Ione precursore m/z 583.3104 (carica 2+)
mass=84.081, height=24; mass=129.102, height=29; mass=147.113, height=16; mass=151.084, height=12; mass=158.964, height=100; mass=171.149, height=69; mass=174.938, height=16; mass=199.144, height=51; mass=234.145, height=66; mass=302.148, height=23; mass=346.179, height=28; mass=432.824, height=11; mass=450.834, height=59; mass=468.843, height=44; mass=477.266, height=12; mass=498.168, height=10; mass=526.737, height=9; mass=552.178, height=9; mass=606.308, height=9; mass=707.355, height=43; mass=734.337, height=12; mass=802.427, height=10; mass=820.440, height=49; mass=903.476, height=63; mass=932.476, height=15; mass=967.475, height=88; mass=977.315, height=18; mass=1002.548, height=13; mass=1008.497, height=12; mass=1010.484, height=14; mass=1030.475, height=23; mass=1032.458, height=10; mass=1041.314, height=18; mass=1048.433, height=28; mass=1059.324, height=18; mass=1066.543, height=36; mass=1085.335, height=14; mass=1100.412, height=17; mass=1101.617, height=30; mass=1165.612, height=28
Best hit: VVM[+15.9949]LTEKDSK
Certainty: high, 99%
PTMs: oxidation on M3 | Chemical formula: C49H88N12O18S | Theoretical neutral mass: 1164.6060 Da | Intensity explained: 56% | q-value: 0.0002 | Protein's organism: Nitrososphaera viennensis | Measured neutral mass: 1164.606 Da | Residues the ladder does not order: K7-D8
Peaks accounted for: y8 967.475, a2 171.149, y2 234.145, y8-CH4SO 903.476, b2 199.144, y7 820.440, y6 707.355, y9 1066.543, y1-H2O 129.102, parent 1165.612, b3 346.179, imm. K-NH3 84.081, y1 147.113, b8 932.476, y9-CH4SO 1002.548, y4 477.266, y7-H2O 802.427, y5 606.308

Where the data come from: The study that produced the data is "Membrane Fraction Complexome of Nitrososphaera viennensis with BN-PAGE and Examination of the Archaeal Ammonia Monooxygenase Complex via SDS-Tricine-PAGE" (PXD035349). Biological source: Nitrososphaera viennensis EN76. Proteolysis: trypsin. What were the spectra measured on? Q Exactive HF. Peaks come from MaxQuant's processed lists, in which most multiply charged fragments are given as 1+.